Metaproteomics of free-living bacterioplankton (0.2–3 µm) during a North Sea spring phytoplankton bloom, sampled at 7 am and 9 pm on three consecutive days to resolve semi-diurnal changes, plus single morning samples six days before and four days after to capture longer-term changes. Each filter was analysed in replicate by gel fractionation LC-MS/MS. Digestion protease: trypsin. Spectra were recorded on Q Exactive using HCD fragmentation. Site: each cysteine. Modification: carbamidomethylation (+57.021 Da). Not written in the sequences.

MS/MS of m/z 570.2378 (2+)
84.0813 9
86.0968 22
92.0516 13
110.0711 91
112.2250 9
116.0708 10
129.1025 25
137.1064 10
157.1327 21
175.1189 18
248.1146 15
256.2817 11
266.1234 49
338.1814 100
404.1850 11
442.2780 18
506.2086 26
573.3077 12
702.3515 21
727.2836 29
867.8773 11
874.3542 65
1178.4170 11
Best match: AGHFNCDYR
Est. probability: 0.99
Could also be: none found
Formula: C48H66N16O15S
Calculated monoisotopic mass: 1138.4614 Da
Mass error: -0.3 ppm
Bonds covered: 5 of 8
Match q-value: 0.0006
Labelled peaks: H immonium at 110.0711; y1 at 175.1189; b3-H2O at 248.1146; b3 at 266.1234; y2 at 338.1814; y7 2+ at 506.2086; y5 at 727.2836; y6 at 874.3542